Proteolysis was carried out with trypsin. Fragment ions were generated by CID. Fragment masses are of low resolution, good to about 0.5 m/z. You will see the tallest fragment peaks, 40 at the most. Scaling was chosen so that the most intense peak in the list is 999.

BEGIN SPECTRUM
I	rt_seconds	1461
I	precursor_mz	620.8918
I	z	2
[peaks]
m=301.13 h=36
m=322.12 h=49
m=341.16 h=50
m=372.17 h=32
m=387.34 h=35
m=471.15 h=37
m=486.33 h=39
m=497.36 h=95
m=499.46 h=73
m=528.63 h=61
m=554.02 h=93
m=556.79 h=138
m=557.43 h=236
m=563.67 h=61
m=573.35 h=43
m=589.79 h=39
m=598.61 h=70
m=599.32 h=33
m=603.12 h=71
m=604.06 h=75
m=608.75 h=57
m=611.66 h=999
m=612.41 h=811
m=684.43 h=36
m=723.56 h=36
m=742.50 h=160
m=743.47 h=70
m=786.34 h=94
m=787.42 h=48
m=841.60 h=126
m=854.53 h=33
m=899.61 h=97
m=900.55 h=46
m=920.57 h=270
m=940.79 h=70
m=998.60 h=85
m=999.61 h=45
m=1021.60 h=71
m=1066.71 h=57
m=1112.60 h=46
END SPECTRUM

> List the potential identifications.
1. KGDVVK(cam)AVIVR, 0.90

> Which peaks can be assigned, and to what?
301.13 [b3], 372.17 [a4], 387.34 [y3], 486.33 [y4], 499.46 [b5], 556.79 [y10++], 557.43 [y5], 611.66 [p-H2O++], 684.43 [b6], 742.50 [y6], 743.47 [y6 M+1], 841.60 [y7], 854.53 [b8], 940.79 [y8], 1066.71 [b10]

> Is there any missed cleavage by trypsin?
1 left uncut: after K1.

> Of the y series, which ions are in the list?
y3, y4, y5, y6, y7, y8 and y10.

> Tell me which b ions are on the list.
b3, b5, b6, b8 and b10.

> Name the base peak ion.
That's p-H2O++ at m/z 611.66, in other words the whole peptide after loss of water.